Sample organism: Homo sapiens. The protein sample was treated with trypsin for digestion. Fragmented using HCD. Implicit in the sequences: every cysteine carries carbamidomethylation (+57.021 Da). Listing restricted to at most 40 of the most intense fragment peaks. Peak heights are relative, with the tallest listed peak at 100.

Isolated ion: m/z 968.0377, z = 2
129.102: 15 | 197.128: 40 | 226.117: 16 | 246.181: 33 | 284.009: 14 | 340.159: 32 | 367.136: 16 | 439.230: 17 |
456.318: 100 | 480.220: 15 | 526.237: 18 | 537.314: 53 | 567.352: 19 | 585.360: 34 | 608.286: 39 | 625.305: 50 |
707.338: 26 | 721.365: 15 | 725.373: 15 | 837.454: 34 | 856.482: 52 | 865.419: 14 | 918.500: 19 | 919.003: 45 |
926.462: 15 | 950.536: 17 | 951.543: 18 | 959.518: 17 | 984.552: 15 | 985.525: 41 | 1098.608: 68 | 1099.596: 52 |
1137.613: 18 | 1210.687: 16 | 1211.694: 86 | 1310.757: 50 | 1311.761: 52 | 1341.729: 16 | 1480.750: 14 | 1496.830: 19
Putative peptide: VPAGNWVLIEGVDQ[Deamidated]PIVK 99%
Molecular formula: C90H143N21O26
Protein's organism: Homo sapiens
Precursor neutral mass: 1934.061 Da
Ions assigned:
y1-H2O+: 129.10
b2+: 197.13
internal PAG: 226.12
y2+: 246.18
internal PAGN: 340.16
b5+: 439.23
y4+: 456.32
internal PAGNW: 526.24
y5+: 585.36
b6-NH3+: 608.29
b6+: 625.31
b7-NH3+: 707.34
b8+: 837.45
y8+: 856.48
y17++: 918.50
b9+: 950.54
b9+ M+1: 951.54
precursor-NH3++: 959.52
y9+: 985.53
y10+: 1098.61
y11+: 1211.69
y12+: 1310.76
y12+ M+1: 1311.76
y13+: 1496.83